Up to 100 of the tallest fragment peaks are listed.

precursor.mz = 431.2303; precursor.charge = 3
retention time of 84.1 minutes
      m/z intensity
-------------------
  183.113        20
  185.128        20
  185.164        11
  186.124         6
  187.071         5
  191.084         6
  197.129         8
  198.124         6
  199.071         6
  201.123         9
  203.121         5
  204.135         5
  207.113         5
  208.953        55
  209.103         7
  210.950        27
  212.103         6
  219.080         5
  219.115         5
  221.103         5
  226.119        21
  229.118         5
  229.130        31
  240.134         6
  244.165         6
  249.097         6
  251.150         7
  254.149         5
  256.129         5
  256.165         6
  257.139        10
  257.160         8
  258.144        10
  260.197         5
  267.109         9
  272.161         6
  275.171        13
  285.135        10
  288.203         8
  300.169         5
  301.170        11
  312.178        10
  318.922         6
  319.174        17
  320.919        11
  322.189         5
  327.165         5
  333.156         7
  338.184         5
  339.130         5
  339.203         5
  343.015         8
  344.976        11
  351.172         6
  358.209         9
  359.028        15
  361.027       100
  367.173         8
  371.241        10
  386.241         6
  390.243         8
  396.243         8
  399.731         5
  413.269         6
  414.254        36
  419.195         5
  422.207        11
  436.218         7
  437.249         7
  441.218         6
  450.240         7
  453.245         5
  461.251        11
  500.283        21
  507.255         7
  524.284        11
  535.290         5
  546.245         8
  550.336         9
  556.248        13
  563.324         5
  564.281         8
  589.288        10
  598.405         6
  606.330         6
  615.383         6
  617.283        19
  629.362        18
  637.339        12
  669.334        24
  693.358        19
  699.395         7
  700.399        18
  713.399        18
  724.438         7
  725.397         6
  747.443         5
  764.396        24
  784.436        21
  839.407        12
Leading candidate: LGAEHAYIVYR
Certainty: 90%
Mods: none
Formula: C60H90N16O16
Calculated mass: 1290.6721 Da
Mass error: -2.3 ppm
Bonds covered: 6 of 10
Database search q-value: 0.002
Protein match: Glutamate synthase, small subunit (gltD-1, Q8KF59)
Residues: 304-314
Stretches of unproven order: L1-E4, Y10-R11
Fragment annotation: 338.18 = y2, 437.25 = y3, 461.25 = y7(2+), 550.34 = y4, 713.40 = y5, 784.44 = y6
Probable co-eluting peptide: PGALNAVIDEHR/3 at m/z 431.23, with 226.12 = b3, 312.18 = y2, 339.20 = b4, 441.22 = y3, 453.25 = b5, 524.28 = b6, 556.25 = y4, 669.33 = y5

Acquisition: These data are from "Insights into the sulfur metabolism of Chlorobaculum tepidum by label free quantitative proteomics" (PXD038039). The sample analysed here came from Chlorobaculum tepidum TLS. Recorded for this sample: material: whole cell lysate; time: 40 hours post incubation. The peptides come from proteins digested with trypsin. Fragmentation mode: HCD.